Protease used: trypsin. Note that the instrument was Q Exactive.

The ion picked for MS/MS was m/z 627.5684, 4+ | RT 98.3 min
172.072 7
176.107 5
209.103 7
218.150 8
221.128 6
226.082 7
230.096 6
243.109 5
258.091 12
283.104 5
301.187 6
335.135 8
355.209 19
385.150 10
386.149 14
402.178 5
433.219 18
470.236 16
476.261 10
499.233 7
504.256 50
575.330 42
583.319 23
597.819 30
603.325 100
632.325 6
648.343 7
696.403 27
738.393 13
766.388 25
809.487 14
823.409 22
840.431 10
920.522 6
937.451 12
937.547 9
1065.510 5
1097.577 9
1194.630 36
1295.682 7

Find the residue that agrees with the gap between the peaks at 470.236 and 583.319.
Gap: 113.083 | Match: leucine or isoleucine (L/I) | Residue mass: 113.084

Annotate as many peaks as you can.
int GN: 172.072
int HA: 209.103
y2: 218.150
int PC[+57.0215]-CO: 230.096
int NQ: 243.109
int PC[+57.0215]: 258.091
int YGN: 335.135
y3: 355.209
int PC[+57.0215]Q: 386.149
int C[+57.0215]QL: 402.178
b3: 433.219
y4: 470.236
a4: 476.261
int PC[+57.0215]QL: 499.233
b4: 504.256
a5: 575.330
y5: 583.319
y10++: 597.819
b5: 603.325
y11++: 648.343
y6: 696.403
a6: 738.393
b6: 766.388
y7: 809.487
b7: 823.409
y8-NH3: 920.522
b8: 937.451
y8: 937.547
b9: 1065.510
y9: 1097.577
y10: 1194.630
y11: 1295.682

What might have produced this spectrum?
RFEAVYGNQFTPC[+57.0215]QLLLDHAK (confidence 0.99)

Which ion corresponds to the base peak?
m/z 603.325 is assigned as b5, that is, the first 5 residues (RFEAV), charge 1+.

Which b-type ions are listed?
b3, b4, b5, b6, b7, b8 and b9.

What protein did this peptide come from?
Trifunctional enzyme subunit alpha, mitochondrial (A0A8C4HAQ1), residues 744 to 764; the same sequence is also encoded elsewhere (other genes: 7).